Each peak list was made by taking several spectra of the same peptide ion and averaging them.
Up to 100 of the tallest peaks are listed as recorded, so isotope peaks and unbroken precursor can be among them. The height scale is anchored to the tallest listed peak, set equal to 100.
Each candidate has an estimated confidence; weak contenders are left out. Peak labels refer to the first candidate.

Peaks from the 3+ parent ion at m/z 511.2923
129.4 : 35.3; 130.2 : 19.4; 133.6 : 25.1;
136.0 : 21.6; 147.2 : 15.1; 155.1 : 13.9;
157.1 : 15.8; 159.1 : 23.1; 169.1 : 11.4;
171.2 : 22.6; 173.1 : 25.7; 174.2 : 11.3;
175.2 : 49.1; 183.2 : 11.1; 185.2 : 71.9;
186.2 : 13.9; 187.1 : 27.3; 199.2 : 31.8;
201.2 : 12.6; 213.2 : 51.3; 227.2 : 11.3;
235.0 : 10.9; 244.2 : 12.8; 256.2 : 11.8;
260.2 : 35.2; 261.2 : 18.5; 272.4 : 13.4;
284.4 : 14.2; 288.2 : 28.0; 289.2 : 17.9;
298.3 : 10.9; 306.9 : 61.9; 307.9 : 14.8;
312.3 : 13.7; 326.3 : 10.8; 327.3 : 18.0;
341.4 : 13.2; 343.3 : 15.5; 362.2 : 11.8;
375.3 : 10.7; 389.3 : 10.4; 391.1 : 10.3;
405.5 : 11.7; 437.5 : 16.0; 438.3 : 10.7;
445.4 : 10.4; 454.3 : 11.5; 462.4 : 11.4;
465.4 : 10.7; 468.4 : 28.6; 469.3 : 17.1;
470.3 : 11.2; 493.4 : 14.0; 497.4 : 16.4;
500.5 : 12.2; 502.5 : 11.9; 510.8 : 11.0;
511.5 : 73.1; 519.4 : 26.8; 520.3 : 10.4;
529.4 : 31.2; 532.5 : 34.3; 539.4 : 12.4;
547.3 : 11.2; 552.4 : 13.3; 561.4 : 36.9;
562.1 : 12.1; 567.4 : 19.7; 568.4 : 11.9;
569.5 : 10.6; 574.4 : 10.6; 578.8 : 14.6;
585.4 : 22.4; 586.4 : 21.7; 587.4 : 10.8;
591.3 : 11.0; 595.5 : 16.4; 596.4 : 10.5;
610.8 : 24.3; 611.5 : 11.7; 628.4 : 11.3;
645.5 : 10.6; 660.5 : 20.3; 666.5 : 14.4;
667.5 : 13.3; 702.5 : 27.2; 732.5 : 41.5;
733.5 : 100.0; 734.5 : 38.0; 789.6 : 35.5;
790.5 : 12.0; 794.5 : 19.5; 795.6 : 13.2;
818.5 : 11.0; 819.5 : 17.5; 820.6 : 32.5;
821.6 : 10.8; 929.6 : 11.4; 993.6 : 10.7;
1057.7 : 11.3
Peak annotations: y1 at 175.2 | a2 at 185.2 | b2 at 213.2 | b3 at 312.3 | y4 at 445.4 | b5 at 468.4 | y10(2+) at 497.4 | y5 or y11(2+) at 532.5 | b6 at 539.4 | y12(2+) at 561.4 | y13(2+) at 610.8 | y6-NH3 at 628.4 | y6 at 645.5 | y14(2+) at 660.5 | y7 at 702.5 | y8 at 789.6 | y8 M+1 at 790.5 | y10 at 993.6
Match: VIVVGAGM[+15.9949]SGISAAKR
Confidence: 99%
PTMs: oxidation on M8
Calculated monoisotopic mass: 1530.8552 Da
Explained intensity: 24%
Bond coverage: 10 of 15
From protein: Polyamine oxidase 1 (MPAO1, O64411)
Location: 35-50
Species: Zea mays

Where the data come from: The sample was obtained from Zea mays. MS2 fragmentation method: HCD. Fragments were measured at unit resolution, so match them within 0.5 m/z.